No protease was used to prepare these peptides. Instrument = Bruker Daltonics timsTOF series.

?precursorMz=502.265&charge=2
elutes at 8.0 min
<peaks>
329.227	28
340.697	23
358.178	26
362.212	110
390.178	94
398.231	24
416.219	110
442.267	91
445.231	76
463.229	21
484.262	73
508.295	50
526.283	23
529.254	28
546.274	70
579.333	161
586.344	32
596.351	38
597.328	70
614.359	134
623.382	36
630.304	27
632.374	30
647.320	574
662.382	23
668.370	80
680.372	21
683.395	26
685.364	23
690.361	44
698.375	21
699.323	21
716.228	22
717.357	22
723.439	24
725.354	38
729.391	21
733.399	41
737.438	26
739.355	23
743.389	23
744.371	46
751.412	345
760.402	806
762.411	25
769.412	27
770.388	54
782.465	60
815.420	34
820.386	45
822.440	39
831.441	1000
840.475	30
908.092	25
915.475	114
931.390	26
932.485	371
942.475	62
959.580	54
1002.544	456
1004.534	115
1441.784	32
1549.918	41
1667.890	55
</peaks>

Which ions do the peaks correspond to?
y3 at 390.178, y7++ at 416.219, int ALTR at 442.267, int LTRH at 508.295, y4-NH3 at 529.254, y4 at 546.274, b6-H2O at 596.351, b6-NH3 at 597.328, b6 at 614.359, y5 at 647.320, b7-H2O at 733.399, b7 at 751.412, y6 at 760.402, b8 at 822.440, y7 at 831.441, y8 at 932.485

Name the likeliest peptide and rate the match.
1) ATALTRHAY | firm, 99%

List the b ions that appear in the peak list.
b6, b7 and b8.